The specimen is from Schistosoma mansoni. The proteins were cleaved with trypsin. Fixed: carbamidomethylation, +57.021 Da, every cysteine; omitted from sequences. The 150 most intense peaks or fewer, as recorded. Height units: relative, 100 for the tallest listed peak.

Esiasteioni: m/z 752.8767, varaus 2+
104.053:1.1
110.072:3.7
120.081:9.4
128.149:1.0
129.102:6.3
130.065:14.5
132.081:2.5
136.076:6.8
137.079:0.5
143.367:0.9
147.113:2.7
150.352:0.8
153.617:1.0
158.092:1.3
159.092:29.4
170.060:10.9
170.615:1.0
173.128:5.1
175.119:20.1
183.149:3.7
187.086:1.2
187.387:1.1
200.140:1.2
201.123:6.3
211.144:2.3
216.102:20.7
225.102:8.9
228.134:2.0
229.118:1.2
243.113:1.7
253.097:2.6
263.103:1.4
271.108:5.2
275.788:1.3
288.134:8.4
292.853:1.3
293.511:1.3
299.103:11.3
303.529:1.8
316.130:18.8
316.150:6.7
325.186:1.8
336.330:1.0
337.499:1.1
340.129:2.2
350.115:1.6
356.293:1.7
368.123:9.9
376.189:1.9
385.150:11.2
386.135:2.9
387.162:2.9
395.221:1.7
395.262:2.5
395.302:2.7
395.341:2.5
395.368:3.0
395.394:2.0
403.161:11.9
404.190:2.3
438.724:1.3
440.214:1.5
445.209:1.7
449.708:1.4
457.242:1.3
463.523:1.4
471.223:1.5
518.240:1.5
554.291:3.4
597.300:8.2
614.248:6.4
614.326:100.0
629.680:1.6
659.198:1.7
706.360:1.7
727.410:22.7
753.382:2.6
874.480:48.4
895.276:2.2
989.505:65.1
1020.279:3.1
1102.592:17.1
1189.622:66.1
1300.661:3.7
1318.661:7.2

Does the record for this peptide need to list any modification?
None to report.

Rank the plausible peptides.
WESIDFIPINDR (99%)

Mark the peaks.
120.08 imm(F), 158.09 y1-NH3, 159.09 imm(W), 173.13 internal-SI-CO, 175.12 y1, 183.15 internal-IP-CO, 200.14 internal-IN-CO, 201.12 internal-SI, 211.14 internal-IP, 228.13 internal-IN, 229.12 internal-ID, 263.10 internal-DF, 288.13 a2, 316.13 b2, 316.15 internal-SID, 325.19 internal-PIN, 376.19 internal-IDF, 385.15 b3-H2O, 387.16 y3-NH3, 403.16 b3, 404.19 y3, 440.21 internal-PIND, 597.30 y5-NH3, 614.33 y5, 727.41 y6, 874.48 y7, 989.51 y8, 1102.59 y9, 1189.62 y10, 1300.66 y11-H2O, 1318.66 y11